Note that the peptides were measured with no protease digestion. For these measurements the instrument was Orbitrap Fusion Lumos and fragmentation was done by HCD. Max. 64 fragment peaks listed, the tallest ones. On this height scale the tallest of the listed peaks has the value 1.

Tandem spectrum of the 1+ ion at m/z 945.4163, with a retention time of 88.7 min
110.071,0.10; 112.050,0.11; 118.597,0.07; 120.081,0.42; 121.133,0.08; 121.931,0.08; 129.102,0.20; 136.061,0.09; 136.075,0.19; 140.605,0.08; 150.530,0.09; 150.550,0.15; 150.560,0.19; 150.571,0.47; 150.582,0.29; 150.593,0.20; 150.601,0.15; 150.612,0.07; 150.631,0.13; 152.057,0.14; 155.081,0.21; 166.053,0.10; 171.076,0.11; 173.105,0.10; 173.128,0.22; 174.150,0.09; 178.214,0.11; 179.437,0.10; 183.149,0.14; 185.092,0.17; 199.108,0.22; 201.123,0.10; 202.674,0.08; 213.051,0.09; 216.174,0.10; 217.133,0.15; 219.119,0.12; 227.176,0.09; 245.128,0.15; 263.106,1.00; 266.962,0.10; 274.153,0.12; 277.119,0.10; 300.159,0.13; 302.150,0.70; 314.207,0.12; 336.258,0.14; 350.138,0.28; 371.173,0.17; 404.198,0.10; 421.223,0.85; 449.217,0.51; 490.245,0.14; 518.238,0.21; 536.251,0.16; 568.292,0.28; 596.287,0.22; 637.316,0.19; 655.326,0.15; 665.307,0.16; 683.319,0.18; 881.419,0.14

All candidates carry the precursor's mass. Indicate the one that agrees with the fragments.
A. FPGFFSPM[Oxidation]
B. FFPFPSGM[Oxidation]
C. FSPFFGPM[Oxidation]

Answer: A
b and y ions matched: 8 for A, 1 for B and 3 for C.

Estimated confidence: almost certain
Peak labels: 263.106 y2 | 421.223 a4 | 302.150 b3 | 449.217 b4 | 120.081 Imm-F | 350.138 y3 | 568.292 a5 | 199.108 y2-CH4SO | 596.287 b5 | 683.319 b6 | 536.251 internal PGFFS | 665.307 b6-H2O | 655.326 a6 | 217.133 a2 | 245.128 b2 | 881.419 parent-CH4SO | 274.153 a3 | 166.053 y1